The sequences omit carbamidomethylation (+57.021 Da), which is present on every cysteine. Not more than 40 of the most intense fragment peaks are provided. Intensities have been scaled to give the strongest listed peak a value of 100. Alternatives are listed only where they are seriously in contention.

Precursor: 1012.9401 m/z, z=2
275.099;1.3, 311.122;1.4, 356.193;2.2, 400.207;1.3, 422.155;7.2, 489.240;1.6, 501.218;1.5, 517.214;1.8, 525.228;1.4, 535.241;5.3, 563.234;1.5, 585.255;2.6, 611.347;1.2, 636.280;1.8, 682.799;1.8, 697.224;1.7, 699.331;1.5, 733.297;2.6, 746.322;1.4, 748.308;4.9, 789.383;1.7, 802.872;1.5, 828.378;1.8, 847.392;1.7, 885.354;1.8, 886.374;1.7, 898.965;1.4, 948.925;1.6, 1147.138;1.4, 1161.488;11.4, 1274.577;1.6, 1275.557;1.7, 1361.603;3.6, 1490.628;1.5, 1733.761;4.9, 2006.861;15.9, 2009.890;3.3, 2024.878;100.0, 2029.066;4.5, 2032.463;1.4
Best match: EYELESLFEHYCYSR
ID confidence: very strong
PTMs: only the fixed ones; Bonds covered: 8 of 14; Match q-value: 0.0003; Taxon: Homo sapiens; Stretches of unproven order: E1-E3, F8-E9, C12-R15
Marked peaks:
585.255,y4
748.308,y5
885.354,y6
1161.488,y8
1274.577,y9
1361.603,y10
1490.628,y11
422.155,b3
535.241,b4
275.099,b2-H2O
733.297,b6-H2O
2024.878,prec

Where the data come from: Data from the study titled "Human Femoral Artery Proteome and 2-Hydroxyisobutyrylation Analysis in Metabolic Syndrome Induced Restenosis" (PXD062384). Biological source: Homo sapiens. Peptides were generated by digestion with trypsin. The instrument in this experiment was timsTOF Pro. The peak lists were processed by MaxQuant, which moves fragments of known charge to their 1+ m/z.